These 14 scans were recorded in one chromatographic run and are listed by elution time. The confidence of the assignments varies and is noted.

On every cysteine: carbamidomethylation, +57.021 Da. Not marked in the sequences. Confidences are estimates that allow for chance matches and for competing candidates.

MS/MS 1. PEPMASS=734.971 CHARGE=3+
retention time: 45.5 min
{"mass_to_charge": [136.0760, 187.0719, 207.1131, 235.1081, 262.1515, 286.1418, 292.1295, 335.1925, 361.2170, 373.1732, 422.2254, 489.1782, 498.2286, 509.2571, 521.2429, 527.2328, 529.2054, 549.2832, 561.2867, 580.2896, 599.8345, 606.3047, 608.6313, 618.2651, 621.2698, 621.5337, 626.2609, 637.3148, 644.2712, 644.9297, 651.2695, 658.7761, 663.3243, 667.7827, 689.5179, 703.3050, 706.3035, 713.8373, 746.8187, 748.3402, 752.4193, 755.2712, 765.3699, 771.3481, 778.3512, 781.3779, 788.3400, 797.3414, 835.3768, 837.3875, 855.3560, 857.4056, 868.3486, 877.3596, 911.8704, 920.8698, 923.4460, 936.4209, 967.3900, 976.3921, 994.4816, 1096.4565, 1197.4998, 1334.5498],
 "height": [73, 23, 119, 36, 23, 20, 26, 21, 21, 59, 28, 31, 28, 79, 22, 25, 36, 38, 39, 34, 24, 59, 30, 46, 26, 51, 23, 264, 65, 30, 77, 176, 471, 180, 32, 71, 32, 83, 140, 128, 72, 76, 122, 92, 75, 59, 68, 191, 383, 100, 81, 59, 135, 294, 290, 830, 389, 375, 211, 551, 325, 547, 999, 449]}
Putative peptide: AYQSCTSAHTCTGDGGGMVSR, secure, 99%
Bonds covered: 17 of 20
Fragment matches: y2 (262.1515), y3 (361.2170), y5 (549.2832), y6 (606.3047), y7 (663.3243), y8 (778.3512), y9 (835.3768), y10 (936.4209), y11 (1096.4565), y12 (1197.4998), y13 (1334.5498), y13(2+) (667.7827), y14(2+) (703.3050), y15(2+) (746.8187), y16(2+) (797.3414), y17(2+) (877.3596), y18(2+) (920.8698), b2 (235.1081), y13-H2O(2+) (658.7761), y16-H2O(2+) (788.3400), y17-H2O(2+) (868.3486), y18-H2O(2+) (911.8704), y19-NH3(2+) (976.3921), a2 (207.1131), YQ internal (292.1295), imm(Y) (136.0760)
Further peaks fit a co-eluting peptide: GEVSPSSPSTGPGAASAQGASSTSK/3 at m/z 735.68, with b2 (187.0719), b3 (286.1418), y3 (335.1925), b4 (373.1732), y4 (422.2254), y5 (509.2571), y7 (637.3148), y8 (765.3699), y10 (923.4460), y11 (994.4816)

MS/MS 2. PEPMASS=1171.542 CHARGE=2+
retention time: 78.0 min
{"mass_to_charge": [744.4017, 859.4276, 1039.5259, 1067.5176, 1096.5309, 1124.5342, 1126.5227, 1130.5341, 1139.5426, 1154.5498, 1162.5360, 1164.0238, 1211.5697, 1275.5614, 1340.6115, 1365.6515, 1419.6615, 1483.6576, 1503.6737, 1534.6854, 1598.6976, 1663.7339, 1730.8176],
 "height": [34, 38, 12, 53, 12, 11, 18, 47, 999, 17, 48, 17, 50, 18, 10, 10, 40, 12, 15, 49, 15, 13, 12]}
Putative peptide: YRVENLYEGPM[+15.9949]DDEAAQGIR, uncertain, 60%
Fragment matches: y7 (744.4017), y8 (859.4276), y12 (1275.5614), b8 (1067.5176), b9 (1124.5342), b12 (1483.6576), b13 (1598.6976), y11-CH4SO (1154.5498), y12-CH4SO (1211.5697), y13-CH4SO (1340.6115), y14-CH4SO (1503.6737), y15-NH3 (1663.7339), b12-CH4SO (1419.6615), b13-CH4SO (1534.6854), a8 (1039.5259), p-CH4SO(2+) (1139.5426), p-H2O(2+) (1162.5360)

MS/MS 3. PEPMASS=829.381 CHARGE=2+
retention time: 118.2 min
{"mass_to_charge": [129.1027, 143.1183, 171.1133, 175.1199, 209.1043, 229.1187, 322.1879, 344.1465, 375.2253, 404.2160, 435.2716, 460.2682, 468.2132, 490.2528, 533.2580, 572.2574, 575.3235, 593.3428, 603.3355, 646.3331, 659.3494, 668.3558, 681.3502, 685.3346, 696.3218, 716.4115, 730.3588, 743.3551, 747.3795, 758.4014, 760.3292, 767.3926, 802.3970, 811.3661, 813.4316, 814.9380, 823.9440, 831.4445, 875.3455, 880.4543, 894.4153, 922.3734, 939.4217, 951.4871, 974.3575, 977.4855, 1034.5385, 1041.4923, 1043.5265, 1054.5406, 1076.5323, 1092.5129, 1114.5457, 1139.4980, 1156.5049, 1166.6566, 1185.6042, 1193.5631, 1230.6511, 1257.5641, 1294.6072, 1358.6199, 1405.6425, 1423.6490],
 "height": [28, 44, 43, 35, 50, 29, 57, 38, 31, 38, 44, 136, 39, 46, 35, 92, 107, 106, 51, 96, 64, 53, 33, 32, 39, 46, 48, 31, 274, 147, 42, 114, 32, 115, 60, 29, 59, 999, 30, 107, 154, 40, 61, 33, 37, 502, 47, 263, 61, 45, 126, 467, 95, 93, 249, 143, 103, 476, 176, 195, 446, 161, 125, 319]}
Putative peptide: AVETTDFM[+15.9949]TADWVR, secure, 99%
Bonds covered: 10 of 13
Fragment matches: y1 (175.1199), y3 (460.2682), y5 (646.3331), y6 (747.3795), y7 (894.4153), y8 (1041.4923), y9 (1156.5049), y10 (1257.5641), y11 (1358.6199), b2 (171.1133), y6-NH3 (730.3588), y8-CH4SO (977.4855), y9-CH4SO (1092.5129), y9-NH3 (1139.4980), y10-CH4SO (1193.5631), y11-CH4SO (1294.6072), y12-CH4SO (1423.6490), a2 (143.1183)
Further peaks fit a co-eluting peptide: HAIISAPAKDETTPTLVVGVNAEQDYESSM[+15.9949]K/4 at m/z 830.16, with b2 (209.1043), b3 (322.1879), b4 (435.2716), y4 (468.2132), b6 (593.3428), y7 (875.3455)

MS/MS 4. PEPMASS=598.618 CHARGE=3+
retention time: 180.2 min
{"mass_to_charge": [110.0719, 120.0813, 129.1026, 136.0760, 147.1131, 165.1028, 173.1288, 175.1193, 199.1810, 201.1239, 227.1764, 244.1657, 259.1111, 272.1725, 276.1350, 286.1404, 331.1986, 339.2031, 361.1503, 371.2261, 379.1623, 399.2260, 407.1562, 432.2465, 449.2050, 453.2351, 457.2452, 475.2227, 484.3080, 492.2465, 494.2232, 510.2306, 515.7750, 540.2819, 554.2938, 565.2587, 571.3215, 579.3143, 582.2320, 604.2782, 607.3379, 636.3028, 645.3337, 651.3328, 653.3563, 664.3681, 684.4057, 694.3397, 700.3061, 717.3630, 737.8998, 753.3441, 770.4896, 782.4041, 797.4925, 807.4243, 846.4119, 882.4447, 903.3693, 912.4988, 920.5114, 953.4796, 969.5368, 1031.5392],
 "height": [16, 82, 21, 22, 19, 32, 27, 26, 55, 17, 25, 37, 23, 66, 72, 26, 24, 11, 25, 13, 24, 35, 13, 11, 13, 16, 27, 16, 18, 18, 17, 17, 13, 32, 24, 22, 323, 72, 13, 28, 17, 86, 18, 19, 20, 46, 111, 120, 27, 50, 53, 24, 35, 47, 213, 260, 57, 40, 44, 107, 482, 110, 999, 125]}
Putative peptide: ADGYILEGEELM[+15.9949]FYK, probable, 90%
Bonds covered: 6 of 14
Fragment matches: y1 (147.1131), y3 (457.2452), y4 (604.2782), y5 (717.3630), y6 (846.4119), y11(2+) (694.3397), b4 (407.1562), y1-H2O (129.1026), y4-CH4SO (540.2819), y6-CH4SO (782.4041), a4 (379.1623), imm(F) (120.0813), imm(Y) (136.0760)
Further peaks fit a co-eluting peptide: FQILDFTSPK/2 at m/z 598.33, with y2 (244.1657), b2 (276.1350), y3 (331.1986), y4 (432.2465), y5 (579.3143), y7 (807.4243), y8 (920.5114)

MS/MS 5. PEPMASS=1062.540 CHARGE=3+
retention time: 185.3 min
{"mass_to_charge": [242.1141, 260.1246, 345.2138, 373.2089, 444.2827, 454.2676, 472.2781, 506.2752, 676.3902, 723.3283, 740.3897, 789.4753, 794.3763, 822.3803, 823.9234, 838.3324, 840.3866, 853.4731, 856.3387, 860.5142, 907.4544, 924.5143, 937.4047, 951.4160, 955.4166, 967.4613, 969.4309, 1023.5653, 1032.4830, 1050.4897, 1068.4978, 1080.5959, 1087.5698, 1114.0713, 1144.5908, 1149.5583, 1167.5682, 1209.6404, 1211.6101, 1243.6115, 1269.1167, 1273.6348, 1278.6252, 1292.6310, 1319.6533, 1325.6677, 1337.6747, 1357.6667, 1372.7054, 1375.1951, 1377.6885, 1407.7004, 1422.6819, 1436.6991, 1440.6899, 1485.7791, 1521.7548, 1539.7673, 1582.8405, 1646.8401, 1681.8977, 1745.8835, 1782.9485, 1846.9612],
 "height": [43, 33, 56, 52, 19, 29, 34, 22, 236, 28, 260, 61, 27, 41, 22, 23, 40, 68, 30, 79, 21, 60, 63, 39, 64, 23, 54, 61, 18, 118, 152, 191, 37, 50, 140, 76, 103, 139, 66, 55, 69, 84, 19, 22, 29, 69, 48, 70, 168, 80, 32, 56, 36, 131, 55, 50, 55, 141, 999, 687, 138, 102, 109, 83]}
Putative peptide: TTGIVLDSGDGVSHTVPIYEGYALPHAIM[+15.9949]R, secure, 99%
Bonds covered: 16 of 29
Fragment matches: y4 (506.2752), y6 (740.3897), y7 (853.4731), y8 (924.5143), y9 (1087.5698), y10 (1144.5908), y11 (1273.6348), y12 (1436.6991), y14 (1646.8401), y14(2+) (823.9234), y16 (1846.9612), y20(2+) (1114.0713), y23(2+) (1243.6115), y25(2+) (1357.6667), b3 (260.1246), b4 (373.2089), b5 (472.2781), b15 (1440.6899), b16 (1539.7673), y6-CH4SO (676.3902), y7-CH4SO (789.4753), y8-CH4SO (860.5142), y10-CH4SO (1080.5959), y11-CH4SO (1209.6404), y12-CH4SO (1372.7054), y13-CH4SO (1485.7791), y14-CH4SO (1582.8405), y15-CH4SO (1681.8977), y16-CH4SO (1782.9485), y23-CH4SO(2+) (1211.6101), y25-CH4SO(2+) (1325.6677), b3-H2O (242.1141), b5-H2O (454.2676), b15-H2O (1422.6819), b16-H2O (1521.7548), a4 (345.2138), a5 (444.2827)

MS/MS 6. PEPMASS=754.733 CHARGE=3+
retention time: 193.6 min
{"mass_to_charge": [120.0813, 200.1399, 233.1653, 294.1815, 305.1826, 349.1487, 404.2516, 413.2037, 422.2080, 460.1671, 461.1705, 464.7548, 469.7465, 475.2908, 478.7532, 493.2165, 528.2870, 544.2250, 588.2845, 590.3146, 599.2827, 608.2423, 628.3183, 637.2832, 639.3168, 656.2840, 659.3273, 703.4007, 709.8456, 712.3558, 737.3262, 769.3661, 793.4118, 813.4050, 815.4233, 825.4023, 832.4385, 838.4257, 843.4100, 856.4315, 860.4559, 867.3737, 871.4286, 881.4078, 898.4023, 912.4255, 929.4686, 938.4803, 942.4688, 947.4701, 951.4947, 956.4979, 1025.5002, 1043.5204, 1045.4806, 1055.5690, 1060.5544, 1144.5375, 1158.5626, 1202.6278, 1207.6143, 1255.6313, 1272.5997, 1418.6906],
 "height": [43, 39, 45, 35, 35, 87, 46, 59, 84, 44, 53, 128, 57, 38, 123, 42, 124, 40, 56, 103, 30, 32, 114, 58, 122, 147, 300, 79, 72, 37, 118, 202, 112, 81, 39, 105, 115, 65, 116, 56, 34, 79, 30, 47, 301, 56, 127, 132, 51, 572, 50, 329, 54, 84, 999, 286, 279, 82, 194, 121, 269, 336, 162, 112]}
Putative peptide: LAHEHAPSIVFIDEIDAVGTK, secure, 99%
Bonds covered: 13 of 20
Fragment matches: y3 (305.1826), y4 (404.2516), y5 (475.2908), y6 (590.3146), y7 (703.4007), y8 (832.4385), y9 (947.4701), y10 (1060.5544), y11 (1207.6143), b5 (588.2845), b6 (659.3273), b8 (843.4100), b8(2+) (422.2080), b9 (956.4979), b9(2+) (478.7532), b10 (1055.5690), b10(2+) (528.2870), b11 (1202.6278), y8-NH3 (815.4233), y9-H2O (929.4686), y10-NH3 (1043.5204), b8-H2O (825.4023), b8-H2O(2+) (413.2037), b9-H2O (938.4803), b9-H2O(2+) (469.7465), imm(F) (120.0813)

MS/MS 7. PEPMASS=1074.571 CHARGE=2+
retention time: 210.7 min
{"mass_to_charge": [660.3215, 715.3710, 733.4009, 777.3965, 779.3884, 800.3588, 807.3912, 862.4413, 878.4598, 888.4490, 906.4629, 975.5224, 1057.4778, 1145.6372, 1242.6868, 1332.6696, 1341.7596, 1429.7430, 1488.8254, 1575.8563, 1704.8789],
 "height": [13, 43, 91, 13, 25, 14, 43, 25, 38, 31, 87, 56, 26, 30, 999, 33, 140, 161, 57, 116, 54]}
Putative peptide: KVSEESFVPAVIEPSFGIGR, probable, 90%
Bonds covered: 9 of 19
Fragment matches: y7 (733.4009), y8 (862.4413), y9 (975.5224), y11 (1145.6372), y12 (1242.6868), y13 (1341.7596), y14 (1488.8254), y15 (1575.8563), y16 (1704.8789), b6 (660.3215), b7 (807.3912), b8 (906.4629), b8-H2O (888.4490), a8 (878.4598)

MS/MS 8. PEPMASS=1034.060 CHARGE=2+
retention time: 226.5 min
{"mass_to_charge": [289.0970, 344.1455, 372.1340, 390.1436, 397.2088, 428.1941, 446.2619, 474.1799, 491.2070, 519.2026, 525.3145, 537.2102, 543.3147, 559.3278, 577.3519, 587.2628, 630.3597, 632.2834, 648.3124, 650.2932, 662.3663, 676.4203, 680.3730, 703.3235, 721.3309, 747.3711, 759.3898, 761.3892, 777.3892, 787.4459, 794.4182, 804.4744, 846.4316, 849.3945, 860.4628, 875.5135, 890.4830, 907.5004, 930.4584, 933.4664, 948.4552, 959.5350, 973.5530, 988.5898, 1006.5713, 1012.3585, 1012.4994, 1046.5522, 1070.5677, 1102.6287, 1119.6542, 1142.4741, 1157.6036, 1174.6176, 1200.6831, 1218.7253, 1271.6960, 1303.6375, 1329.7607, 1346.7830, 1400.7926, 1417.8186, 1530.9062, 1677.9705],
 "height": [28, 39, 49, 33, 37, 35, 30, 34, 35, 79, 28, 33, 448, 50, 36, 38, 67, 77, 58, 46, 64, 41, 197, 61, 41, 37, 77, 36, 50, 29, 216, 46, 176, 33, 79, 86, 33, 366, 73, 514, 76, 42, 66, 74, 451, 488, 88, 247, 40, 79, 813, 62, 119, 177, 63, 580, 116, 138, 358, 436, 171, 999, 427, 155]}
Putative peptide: GCATFLAQVIVLNHPGEIK, secure, 99%
Bonds covered: 13 of 18
Fragment matches: y4 (446.2619), y5 (543.3147), y6 (680.3730), y7 (794.4182), y8 (907.5004), y9 (1006.5713), y10 (1119.6542), y11 (1218.7253), y12 (1346.7830), y13 (1417.8186), y14 (1530.9062), y15 (1677.9705), b3 (289.0970), b4 (390.1436), b5 (537.2102), b6 (650.2932), b7 (721.3309), b8 (849.3945), b9 (948.4552), y6-H2O (662.3663), y7-NH3 (777.3892), y8-NH3 (890.4830), y10-NH3 (1102.6287), y12-NH3 (1329.7607), y13-NH3 (1400.7926), b4-H2O (372.1340), b5-H2O (519.2026), b6-H2O (632.2834), b7-H2O (703.3235), b9-H2O (930.4584), PGEI internal (397.2088)

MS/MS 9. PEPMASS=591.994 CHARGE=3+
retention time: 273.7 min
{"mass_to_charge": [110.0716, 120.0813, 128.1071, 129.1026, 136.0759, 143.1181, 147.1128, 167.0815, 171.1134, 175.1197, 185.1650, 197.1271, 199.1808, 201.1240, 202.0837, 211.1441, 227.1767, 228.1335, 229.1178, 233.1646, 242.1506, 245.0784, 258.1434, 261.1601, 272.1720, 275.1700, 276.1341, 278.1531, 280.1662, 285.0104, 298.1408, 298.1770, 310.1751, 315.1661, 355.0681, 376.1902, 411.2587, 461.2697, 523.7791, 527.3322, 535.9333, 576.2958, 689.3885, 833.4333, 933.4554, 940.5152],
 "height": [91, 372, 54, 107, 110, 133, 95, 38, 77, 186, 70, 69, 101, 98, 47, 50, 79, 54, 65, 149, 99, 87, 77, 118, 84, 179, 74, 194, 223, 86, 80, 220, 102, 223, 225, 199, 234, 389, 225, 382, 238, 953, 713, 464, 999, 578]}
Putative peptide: VAPSIIFIDEIDSVGAK, secure, 99%
Bonds covered: 8 of 16
Fragment matches: y1 (147.1128), y3 (275.1700), y5 (461.2697), y6 (576.2958), y7 (689.3885), y9 (933.4554), y10(2+) (523.7791), b2 (171.1134), y1-H2O (129.1026), y2-NH3 (201.1240), y3-NH3 (258.1434), a2 (143.1181), II-CO internal (199.1808), II internal (227.1767), VGA internal (228.1335), ID internal (229.1178), IF-CO internal (233.1646), DE internal (245.0784), IF internal (261.1601), PSI-H2O internal (280.1662), PSI internal (298.1770), SVGA internal (315.1661), FID internal (376.1902), PSII internal (411.2587), imm(F) (120.0813)

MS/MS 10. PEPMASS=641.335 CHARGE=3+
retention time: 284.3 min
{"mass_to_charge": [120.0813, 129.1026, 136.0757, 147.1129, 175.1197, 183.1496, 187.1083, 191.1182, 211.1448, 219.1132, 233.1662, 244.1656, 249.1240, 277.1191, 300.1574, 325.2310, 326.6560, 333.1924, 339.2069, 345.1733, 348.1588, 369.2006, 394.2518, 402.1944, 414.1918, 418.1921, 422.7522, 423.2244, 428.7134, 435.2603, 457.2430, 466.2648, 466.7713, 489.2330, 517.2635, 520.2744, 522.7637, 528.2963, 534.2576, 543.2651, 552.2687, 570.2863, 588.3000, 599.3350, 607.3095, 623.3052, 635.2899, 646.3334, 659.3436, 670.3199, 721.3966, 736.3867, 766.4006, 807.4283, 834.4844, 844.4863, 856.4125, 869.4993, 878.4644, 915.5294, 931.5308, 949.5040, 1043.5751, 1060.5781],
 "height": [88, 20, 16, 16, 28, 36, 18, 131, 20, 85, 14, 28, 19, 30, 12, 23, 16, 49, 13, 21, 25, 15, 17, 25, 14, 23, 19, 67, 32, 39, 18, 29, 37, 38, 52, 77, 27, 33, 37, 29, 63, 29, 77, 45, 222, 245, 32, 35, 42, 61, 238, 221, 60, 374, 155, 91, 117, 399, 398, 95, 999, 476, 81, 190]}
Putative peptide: VSSATAAAQSVAAALAEFEK, secure, 99%
Bonds covered: 13 of 19
Fragment matches: y1 (147.1129), y3 (423.2244), y4 (552.2687), y5 (623.3052), y6 (736.3867), y7 (807.4283), y8 (878.4644), y9 (949.5040), b2 (187.1083), b4 (345.1733), b6 (517.2635), b7 (588.3000), b8 (659.3436), y1-H2O (129.1026), y4-H2O (534.2576), b7-H2O (570.2863), b10-H2O (856.4125), AEF internal (348.1588), imm(F) (120.0813)

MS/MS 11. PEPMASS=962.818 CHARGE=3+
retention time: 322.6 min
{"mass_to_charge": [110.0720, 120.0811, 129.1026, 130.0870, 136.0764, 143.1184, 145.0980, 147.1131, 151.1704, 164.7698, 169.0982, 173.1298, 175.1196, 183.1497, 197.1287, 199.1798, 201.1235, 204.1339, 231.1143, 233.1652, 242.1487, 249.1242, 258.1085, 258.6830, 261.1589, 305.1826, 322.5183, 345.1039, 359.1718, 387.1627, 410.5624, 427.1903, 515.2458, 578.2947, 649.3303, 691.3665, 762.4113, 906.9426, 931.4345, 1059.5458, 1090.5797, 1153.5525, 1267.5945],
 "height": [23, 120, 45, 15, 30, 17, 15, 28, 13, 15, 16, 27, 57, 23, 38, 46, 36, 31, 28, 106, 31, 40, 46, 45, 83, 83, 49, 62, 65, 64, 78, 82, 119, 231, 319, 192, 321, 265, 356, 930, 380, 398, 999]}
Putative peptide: LFSSTVSQEWEKENLFAQLASWTGK, probable, 90%
Bonds covered: 7 of 24
Fragment matches: y1 (147.1131), y2 (204.1339), y3 (305.1826), y5 (578.2947), y6 (649.3303), y7 (762.4113), b2 (261.1589), y1-H2O (129.1026), y1-NH3 (130.0870), y10-H2O (1090.5797), a2 (233.1652), imm(F) (120.0811)

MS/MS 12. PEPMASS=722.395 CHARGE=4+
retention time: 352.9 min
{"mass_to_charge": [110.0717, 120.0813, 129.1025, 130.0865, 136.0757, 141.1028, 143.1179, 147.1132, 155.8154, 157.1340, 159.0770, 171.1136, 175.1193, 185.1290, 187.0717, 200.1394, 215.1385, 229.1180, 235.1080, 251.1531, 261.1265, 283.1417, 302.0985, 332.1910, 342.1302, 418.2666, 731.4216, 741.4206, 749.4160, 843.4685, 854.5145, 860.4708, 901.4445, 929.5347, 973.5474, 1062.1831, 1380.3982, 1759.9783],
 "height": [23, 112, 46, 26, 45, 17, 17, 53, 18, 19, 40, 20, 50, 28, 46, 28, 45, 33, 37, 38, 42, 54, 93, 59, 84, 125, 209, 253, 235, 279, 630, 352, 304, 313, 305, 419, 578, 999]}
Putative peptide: RKVEDLLPEDFSTQAALLEEALSIAK, probable, 90%
Bonds covered: 7 of 25
Fragment matches: y1 (147.1132), y4 (418.2666), y7 (731.4216), y8 (860.4708), y9 (973.5474), b6 (741.4206), b7 (854.5145), y1-H2O (129.1025), y1-NH3 (130.0865), y2-H2O (200.1394), PED internal (342.1302), imm(F) (120.0813)

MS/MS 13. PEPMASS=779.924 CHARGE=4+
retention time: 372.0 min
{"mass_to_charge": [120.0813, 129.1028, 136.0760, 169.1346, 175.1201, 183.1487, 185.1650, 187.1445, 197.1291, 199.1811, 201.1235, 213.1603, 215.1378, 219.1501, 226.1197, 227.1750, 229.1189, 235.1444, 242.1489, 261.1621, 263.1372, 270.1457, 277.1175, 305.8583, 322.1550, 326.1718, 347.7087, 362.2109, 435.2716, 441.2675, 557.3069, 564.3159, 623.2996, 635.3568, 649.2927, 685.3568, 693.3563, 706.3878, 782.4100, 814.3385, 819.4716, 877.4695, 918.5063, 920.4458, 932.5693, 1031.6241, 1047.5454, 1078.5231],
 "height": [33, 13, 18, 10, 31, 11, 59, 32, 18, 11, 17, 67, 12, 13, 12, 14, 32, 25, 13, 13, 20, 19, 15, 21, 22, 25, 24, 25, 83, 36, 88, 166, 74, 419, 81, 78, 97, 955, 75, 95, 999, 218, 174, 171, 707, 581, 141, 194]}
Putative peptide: VLVELSDLQDKEVGDGTTSVVLLAAEFLR, probable, 90%
Bonds covered: 11 of 28
Fragment matches: y1 (175.1201), y3 (435.2716), y4 (564.3159), y5 (635.3568), y6 (706.3878), y7 (819.4716), y8 (932.5693), y9 (1031.6241), b2 (213.1603), b4 (441.2675), b12(2+) (685.3568), a2 (185.1650), LL-CO internal (199.1811), LS internal (201.1235), LL internal (227.1750), VE internal (229.1189), LQ internal (242.1489), FL internal (261.1621), EF internal (277.1175), imm(F) (120.0813)

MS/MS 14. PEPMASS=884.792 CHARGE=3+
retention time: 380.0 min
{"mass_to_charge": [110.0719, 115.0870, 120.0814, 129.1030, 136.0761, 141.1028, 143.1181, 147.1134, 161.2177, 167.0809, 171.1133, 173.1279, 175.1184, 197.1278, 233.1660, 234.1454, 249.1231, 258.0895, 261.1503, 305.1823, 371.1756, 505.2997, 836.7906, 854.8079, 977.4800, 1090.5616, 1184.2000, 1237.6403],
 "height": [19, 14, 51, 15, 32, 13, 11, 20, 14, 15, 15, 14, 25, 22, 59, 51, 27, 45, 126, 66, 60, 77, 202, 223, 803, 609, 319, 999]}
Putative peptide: IFEEAAALSPCLLFIDEIDSIASK, probable, 90%
Bonds covered: 7 of 23
Fragment matches: y1 (147.1134), y2 (234.1454), y3 (305.1823), y5 (505.2997), y9 (977.4800), y10 (1090.5616), y11 (1237.6403), y1-H2O (129.1030), a2 (233.1660), PC internal (258.0895), PCL internal (371.1756), imm(F) (120.0814)

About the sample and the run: The study's record names Homo sapiens and Toxoplasma gondii RH. The sample: strain: RH AP2XII-1 mAID / AP2XI-2 mAID; material: infected human foreskin fibroblast cells; genotype: AP2XII-1 and AP2XI-2 conditional double knockdown (auxin-inducible degron); treatment: indole-3-acetic acid (AP2 depletion); time: 48 h; medium: DMEM with 10% fetal bovine serum. Enzymatic digestion was performed using trypsin. Data acquired on Q Exactive HF.